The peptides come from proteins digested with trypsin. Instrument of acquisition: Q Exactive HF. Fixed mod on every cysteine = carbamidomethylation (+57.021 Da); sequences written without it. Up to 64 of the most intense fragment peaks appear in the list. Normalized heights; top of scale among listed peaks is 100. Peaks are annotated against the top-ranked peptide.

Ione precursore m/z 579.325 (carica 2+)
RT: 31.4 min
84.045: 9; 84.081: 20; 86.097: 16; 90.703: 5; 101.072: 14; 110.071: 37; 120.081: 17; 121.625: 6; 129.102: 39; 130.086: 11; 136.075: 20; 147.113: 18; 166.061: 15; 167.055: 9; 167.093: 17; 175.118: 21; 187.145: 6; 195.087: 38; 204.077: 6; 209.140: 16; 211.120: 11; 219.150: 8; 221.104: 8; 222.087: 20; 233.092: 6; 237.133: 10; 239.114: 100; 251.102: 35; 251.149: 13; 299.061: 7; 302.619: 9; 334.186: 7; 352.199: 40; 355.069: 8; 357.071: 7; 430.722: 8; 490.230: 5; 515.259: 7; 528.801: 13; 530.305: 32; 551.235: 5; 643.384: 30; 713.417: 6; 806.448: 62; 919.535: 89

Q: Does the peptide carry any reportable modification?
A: No reportable modification.

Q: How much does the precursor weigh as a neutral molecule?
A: Neutral mass: 1156.635 Da; formula: (m/z − 1.00728) × 2.

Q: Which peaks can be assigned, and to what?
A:
ion	m/z
y1 +R	175.118
y5	530.305
y6 +I	643.384
y7 +Y	806.448
y8 +L	919.535
y9(2+) +H	528.801
b2 +TH	239.114
b3 +L	352.199
b4 +Y	515.259
b2-H2O	221.104
b3-H2O	334.186
a2	211.120
HL internal	251.149
immonium Q-NH3	84.045
immonium L/I	86.097
immonium Q	101.072
immonium H	110.071
immonium Y	136.075

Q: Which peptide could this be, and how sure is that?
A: {"THLYIGIGQR": "99%"}

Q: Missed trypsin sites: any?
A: No.

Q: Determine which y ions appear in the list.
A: y1, y5, y6, y7, y8 and y9.

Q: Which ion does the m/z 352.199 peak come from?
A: At m/z 352.199 the ion is b3, which denotes the first 3 residues (THL), charge 1+.

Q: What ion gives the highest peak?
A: m/z 239.114 is assigned as b2, that is, the first 2 residues (TH), charge 1+.